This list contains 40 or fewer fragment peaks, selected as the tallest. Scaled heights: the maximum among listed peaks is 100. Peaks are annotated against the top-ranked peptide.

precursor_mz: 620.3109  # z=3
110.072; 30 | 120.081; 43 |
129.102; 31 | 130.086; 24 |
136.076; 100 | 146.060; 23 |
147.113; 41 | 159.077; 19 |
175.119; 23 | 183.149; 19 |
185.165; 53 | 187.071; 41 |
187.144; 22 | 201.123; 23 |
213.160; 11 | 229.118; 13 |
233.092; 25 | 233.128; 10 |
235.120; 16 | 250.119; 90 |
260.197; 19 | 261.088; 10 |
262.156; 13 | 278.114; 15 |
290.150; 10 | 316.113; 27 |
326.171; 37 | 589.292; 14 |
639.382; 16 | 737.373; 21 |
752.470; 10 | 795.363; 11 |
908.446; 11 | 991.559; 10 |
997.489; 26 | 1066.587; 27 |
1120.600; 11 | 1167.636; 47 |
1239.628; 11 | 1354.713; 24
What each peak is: 147.113 [y1 +K] | 260.197 [y2 +L] | 187.144 [y3^2+ +I] | 639.382 [y5 +HE] | 752.470 [y6 +L] | 1066.587 [y9 +GEQ] | 1167.636 [y10 +T] | 278.114 [b2 +NY] | 129.102 [y1-H2O] | 130.086 [y1-NH3] | 991.559 [y8-H2O] | 261.088 [b2-NH3] | 250.119 [a2] | 159.077 [internal-TG] | 187.071 [internal-GE] | 201.123 [internal-VT] | 229.118 [internal-EV] | 316.113 [internal-GEE] | 110.072 [immonium H] | 136.076 [immonium Y]
ID: NYGEEVTGEQLHEILK
Est. probability: 0.99
Runners-up: n/a
Modified residues: none
Calculated mass: 1857.9109 Da
Error: +0.0 ppm
Bonds covered: 8 of 15
Neutral mass: 1857.911 Da

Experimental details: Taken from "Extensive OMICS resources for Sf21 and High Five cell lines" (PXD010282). Species in the dataset: Spodoptera frugiperda and Trichoplusia ni. Sample conditions: strain: Sf21; material: cells; extract: tryptic peptides, high pH reversed-phase prefractionated; method: MaxQuant Andromeda peak list, HCD FTMS. Proteins were subjected to digestion with trypsin. Peaks come from MaxQuant's processed lists, in which most multiply charged fragments are given as 1+.